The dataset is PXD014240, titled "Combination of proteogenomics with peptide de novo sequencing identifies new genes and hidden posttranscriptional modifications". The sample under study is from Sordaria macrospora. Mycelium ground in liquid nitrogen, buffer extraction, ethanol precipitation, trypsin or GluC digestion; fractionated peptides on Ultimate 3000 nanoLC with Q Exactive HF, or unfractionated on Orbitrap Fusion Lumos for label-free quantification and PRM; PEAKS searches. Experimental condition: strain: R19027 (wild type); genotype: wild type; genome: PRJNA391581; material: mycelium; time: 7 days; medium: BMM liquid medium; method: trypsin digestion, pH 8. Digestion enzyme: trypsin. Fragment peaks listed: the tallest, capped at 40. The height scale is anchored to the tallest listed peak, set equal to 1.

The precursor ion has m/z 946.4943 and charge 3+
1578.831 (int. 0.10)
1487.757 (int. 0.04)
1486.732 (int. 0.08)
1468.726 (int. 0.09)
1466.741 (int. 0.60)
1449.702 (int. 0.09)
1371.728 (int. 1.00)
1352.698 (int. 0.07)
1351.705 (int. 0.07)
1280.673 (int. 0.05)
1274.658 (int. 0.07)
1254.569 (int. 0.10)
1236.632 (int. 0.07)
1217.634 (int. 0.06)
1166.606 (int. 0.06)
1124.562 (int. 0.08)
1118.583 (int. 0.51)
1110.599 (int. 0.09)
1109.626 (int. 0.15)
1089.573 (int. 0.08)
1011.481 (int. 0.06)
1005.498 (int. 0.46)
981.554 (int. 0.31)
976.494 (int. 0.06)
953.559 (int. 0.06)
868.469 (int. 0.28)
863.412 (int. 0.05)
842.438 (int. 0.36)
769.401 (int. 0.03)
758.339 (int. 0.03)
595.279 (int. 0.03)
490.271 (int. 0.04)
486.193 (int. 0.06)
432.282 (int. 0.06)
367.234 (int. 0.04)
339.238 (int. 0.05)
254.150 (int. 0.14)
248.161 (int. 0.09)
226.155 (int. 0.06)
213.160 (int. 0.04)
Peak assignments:
248.161 → y2+ +TK
432.282 → y4+ +AI
842.438 → y8+
1005.498 → y9+ +Y
1118.583 → y10+ +L
1274.658 → y12+ +GV
1371.728 → y13+ +P
213.160 → b2+ +IV
769.401 → b7+
868.469 → b8+ +V
981.554 → b9+ +I
1109.626 → b10+ +Q
1280.673 → b12+ +GN
1351.705 → b13+ +A
1466.741 → b14+ +D
1468.726 → y14-H2O+
976.494 → y19-H2O++
1449.702 → b14-NH3+
953.559 → a9+
254.150 → int. PGV
367.234 → int. PGVL
1352.698 → b13+ M+1
Proposed peptides:
1. IVGDRPMVIQGNADPGVLYGSHEAITK | almost certain
PTMs: none
Elemental formula: C124H201N35O39S
Bond coverage: 14 of 26
Protein: Uroporphyrinogen decarboxylase (SMACR_04821, A0A8S8ZYJ6)
Residues: 322-348
Organism: Sordaria macrospora
Neutral mass: 2836.461 Da
Residues whose order the peaks leave open: I1-V2, G3-M7, G11-N12, G16-V17, G20-E23, A24-I25, T26-K27